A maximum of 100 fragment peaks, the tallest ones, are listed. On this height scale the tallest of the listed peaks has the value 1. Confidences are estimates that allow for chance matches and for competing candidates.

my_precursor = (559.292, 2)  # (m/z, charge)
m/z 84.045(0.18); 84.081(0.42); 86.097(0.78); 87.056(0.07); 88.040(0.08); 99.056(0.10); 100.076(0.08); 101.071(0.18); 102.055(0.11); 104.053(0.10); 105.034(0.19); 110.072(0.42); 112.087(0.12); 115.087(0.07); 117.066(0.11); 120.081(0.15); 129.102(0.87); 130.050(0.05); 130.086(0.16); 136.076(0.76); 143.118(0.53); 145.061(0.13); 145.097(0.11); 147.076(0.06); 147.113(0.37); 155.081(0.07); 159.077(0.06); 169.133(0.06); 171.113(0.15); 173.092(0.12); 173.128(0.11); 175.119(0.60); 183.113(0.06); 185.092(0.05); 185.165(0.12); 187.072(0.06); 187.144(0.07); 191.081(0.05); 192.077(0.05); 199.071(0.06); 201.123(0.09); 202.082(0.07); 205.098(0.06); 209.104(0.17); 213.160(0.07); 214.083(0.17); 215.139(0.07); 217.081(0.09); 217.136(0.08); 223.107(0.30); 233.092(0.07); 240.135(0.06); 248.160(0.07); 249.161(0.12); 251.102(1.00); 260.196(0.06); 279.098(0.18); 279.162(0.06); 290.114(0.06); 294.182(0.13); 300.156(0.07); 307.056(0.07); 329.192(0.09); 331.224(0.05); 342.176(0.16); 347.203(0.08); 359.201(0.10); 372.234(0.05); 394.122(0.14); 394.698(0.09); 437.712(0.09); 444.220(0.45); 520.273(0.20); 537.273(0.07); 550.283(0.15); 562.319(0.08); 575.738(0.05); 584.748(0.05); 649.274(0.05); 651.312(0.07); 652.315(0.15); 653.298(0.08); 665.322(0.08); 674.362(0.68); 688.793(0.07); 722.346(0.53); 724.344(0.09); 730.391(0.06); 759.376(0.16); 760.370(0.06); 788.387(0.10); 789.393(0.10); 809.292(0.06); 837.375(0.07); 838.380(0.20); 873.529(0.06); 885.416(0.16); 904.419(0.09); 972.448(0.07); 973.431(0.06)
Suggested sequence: ATRDPFAPSR
Match probability: 99%
Modifications: none
Explained intensity: 20%
Protein match: N-terminal kinase-like protein (SCYL1, Q96KG9)
Protein positions: 475-484
Organism: Homo sapiens
Order not shown by the fragments: A1-T2, P5-A7, P8-S9
Fragment matches: {"88.040": "D immonium", "112.087": "R-NH3 immonium", "120.081": "F immonium", "145.097": "a2", "155.081": "b2-H2O", "173.092": "b2", "175.119": "y1", "329.192": "b3", "342.176": "y3-NH3", "359.201": "y3", "444.220": "b4", "550.283": "precursor-H2O(2+)", "674.362": "y6", "759.376": "b7", "789.393": "y7"}

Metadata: Organisms in this study: Homo sapiens and Mus musculus. Proteins were digested with trypsin. The mass spectrometer was Q Exactive.